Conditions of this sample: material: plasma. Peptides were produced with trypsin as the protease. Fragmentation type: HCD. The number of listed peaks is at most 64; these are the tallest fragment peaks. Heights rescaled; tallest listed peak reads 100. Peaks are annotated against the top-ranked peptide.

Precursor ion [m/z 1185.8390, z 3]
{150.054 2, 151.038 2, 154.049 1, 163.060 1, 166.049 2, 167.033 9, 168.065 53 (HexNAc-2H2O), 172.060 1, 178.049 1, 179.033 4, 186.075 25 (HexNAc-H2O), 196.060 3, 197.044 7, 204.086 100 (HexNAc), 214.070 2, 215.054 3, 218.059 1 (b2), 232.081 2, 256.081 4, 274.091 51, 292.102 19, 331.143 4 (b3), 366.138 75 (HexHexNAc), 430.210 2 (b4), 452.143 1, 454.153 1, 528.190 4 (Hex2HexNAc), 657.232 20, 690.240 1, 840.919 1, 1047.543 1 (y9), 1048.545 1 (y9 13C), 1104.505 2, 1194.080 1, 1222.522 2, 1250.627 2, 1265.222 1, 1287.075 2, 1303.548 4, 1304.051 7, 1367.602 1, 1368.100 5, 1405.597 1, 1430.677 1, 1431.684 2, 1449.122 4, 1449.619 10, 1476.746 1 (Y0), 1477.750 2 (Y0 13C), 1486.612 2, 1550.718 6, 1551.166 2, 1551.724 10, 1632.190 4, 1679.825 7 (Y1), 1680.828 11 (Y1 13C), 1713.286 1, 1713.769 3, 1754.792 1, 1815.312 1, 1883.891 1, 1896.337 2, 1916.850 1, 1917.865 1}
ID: C[Carbamidomethyl]GLVPVLAENYNK, glycosylated (about 2077 Da of glycan, composition uncertain), taking the precursor as the M+2 isotope peak [good]
Neutral mass: 3554.495 Da